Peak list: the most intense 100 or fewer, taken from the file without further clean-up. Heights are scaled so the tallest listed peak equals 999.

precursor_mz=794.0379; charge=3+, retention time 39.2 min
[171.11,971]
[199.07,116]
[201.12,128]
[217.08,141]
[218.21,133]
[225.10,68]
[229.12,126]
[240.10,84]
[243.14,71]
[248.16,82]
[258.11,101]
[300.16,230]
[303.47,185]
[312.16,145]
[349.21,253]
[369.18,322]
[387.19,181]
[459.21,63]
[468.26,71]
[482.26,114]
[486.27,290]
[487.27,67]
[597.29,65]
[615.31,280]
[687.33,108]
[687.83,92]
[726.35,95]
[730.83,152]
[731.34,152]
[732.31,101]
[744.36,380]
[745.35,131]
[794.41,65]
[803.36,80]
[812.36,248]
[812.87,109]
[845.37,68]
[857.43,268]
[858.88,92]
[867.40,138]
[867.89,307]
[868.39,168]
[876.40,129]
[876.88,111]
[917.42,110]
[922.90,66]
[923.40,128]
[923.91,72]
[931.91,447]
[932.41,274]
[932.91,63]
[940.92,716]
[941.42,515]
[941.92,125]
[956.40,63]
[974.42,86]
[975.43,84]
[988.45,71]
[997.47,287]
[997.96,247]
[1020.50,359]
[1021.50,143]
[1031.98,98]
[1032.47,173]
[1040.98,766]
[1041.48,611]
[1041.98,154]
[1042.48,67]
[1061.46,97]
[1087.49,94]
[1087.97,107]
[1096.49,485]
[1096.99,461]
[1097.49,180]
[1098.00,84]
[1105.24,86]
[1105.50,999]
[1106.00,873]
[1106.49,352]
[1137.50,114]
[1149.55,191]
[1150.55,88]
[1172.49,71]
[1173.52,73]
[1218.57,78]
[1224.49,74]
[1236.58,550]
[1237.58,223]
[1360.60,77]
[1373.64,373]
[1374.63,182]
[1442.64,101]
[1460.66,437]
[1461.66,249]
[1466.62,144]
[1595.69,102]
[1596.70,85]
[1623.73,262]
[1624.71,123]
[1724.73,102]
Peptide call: AVESIEQYSHSEYIEEHTTK - 0.99
Modifications: none | Calculated monoisotopic mass: 2379.0866 Da | Error: +2.2 ppm | Matched intensity: 83% | Taxon: Drosophila melanogaster | Residues whose order the peaks leave open: A1-V2, T19-K20
What each peak is: 1105.50 = y(18)++, 171.11 = b(2), 1106.00 = y(18)++ isotope, 1040.98 = y(17)++, 940.92 = y(15)++, 1041.48 = y(17)++ isotope, 1236.58 = y(10), 941.42 = y(15)++ isotope, 1096.49 = y(18)-H2O++, 1096.99 = y(18)-H2O++ isotope, 931.91 = y(15)-H2O++, 1460.66 = y(12), 744.36 = y(6), 1373.64 = y(11), 1020.50 = y(8), 1106.49 = y(18)++ 2nd isotope, 369.18 = b(4)-H2O, 867.89 = y(14)-NH3++, 486.27 = y(4), 997.47 = y(16)++, 615.31 = y(5), 857.43 = y(7), 1623.73 = y(13), 349.21 = y(3), 1461.66 = y(12) isotope, 812.36 = y(13)++, 300.16 = b(3), 1237.58 = y(10) isotope, 1149.55 = y(9), 1374.63 = y(11) isotope, 387.19 = b(4), 1097.49 = y(18)-H2O++ 2nd isotope, 1032.47 = y(17)-NH3++, 868.39 = y(14)-NH3++ isotope, 1041.98 = y(17)++ 2nd isotope, 730.83 = y(12)++, 731.34 = y(12)++ isotope, 1021.50 = y(8) isotope, 217.08 = internal-ES, 867.40 = y(14)-H2O++, 745.35 = y(6) isotope, 876.40 = y(14)++, 201.12 = internal-SI, 229.12 = internal-VE, 941.92 = y(15)++ 2nd isotope, 199.07 = internal-ES-H2O, 482.26 = b(5)-H2O, 812.87 = y(13)++ isotope, 687.33 = y(11)++, 258.11 = internal-EQ, 1442.64 = y(12)-H2O, 1031.98 = y(17)-H2O++, 726.35 = y(6)-H2O, 687.83 = y(11)++ isotope, 1150.55 = y(9) isotope, 240.10 = internal-EQ-H2O, 248.16 = y(2), 803.36 = y(13)-H2O++, 1218.57 = y(10)-H2O, 1360.60 = b(12), 468.26 = y(4)-H2O, 243.14 = internal-IE, 988.45 = y(16)-H2O++, 225.10 = internal-SH, 1042.48 = y(17)++ 3rd isotope, 487.27 = y(4) isotope, 597.29 = y(5)-H2O, 459.21 = internal-ESIE

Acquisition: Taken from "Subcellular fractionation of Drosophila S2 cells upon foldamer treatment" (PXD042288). Organism: Drosophila melanogaster. Cells were separated with a subcellular protein fractionation kit with an adapted MNase step, then digested by iST with SP3. Peptides were run on nanoLC C18 with a 50-min gradient and DDA on a Q Exactive HF or Orbitrap Exploris 480. The digestion used trypsin. MS instrument: Q Exactive HF | fragmentation: HCD.